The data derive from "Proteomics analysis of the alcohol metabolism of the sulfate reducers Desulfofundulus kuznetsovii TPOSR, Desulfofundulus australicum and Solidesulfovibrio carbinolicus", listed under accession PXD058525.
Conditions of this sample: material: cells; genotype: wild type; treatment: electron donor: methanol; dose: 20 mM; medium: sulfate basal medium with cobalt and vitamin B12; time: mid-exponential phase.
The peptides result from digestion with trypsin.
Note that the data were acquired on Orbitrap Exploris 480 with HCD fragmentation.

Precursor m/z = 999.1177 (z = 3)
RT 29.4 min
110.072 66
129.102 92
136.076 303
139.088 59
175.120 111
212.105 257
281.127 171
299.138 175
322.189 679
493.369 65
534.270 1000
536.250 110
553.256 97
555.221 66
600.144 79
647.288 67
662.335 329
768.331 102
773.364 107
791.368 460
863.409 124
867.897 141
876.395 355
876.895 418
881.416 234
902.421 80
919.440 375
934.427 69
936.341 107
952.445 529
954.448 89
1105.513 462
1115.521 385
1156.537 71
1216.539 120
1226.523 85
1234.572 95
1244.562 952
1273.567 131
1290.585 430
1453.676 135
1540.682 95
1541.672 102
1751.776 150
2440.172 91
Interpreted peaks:
Imm-H 110.072
Imm-Y 136.076
y1 175.120
PN internal 212.105
PNS-H2O internal 281.127
PNS internal 299.138
y2 322.189
y4 534.270
y8²⁺ 553.256
y5 662.335
b8 768.331
y6-H2O 773.364
y6 791.368
b9-H2O 863.409
y14-NH3²⁺ 867.897
y14²⁺ 876.395
y14²⁺ isotope 876.895
b9 881.416
y7-NH3 902.421
y7 919.440
b10-H2O 934.427
b10 952.445
y8 1105.513
b11 1115.521
y19-NH3²⁺ 1156.537
y9-NH3 1216.539
b12-H2O 1226.523
b12 1244.562
y10-NH3 1273.567
y10 1290.585
y11 1453.676
y12 1540.682
y14 1751.776
Best hit: VDGNHGSTLAYEPNSYGQWQEQPDFR - almost certain
Formula: C131H183N37O45 | Error: +4.8 ppm | Cleavages seen: 15 of 25 | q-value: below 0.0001 | Protein match: Catalase (C3Y92_04790, A0A4P6HIF8) | Residues: 371-396 | Neutral mass: 2994.331 Da